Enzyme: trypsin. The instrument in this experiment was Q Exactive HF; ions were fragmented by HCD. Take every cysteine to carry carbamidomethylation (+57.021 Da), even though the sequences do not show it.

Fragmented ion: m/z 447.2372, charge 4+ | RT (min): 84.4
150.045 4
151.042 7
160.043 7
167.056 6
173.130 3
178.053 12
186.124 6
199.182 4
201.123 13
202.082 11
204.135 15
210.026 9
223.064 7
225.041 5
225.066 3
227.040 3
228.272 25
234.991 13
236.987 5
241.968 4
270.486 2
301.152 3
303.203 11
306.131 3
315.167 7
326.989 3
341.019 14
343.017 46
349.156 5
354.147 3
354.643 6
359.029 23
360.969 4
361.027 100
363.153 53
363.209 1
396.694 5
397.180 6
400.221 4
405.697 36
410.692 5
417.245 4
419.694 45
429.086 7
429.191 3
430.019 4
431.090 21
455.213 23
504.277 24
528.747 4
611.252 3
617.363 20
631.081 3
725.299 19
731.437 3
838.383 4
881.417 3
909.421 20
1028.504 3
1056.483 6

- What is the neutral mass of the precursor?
  It is 1784.920 Da, since (m/z − 1.00728) × 4 gives that value.

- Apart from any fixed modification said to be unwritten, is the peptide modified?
  Nope.

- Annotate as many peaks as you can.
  [(363.153, "b(6)²⁺"), (419.694, "b(7)²⁺"), (504.277, "y(5)"), (455.213, "b(8)²⁺"), (617.363, "y(6)"), (909.421, "b(8)"), (725.299, "b(6)"), (204.135, "y(2)"), (303.203, "y(3)"), (315.167, "int(LSN)"), (354.643, "b(6)-NH3²⁺"), (1056.483, "b(9)"), (186.124, "y(2)-H2O"), (410.692, "b(7)-H2O²⁺"), (528.747, "b(9)²⁺"), (417.245, "y(4)"), (400.221, "y(4)-NH3"), (838.383, "b(7)"), (354.147, "b(6)-H2O²⁺"), (306.131, "b(5)²⁺"), (611.252, "b(5)"), (301.152, "int(SNV)")]

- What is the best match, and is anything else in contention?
  RDHSDNLAFLLSNVGK
Match confidence: 99%

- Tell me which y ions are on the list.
  y2, y3, y4, y5 and y6.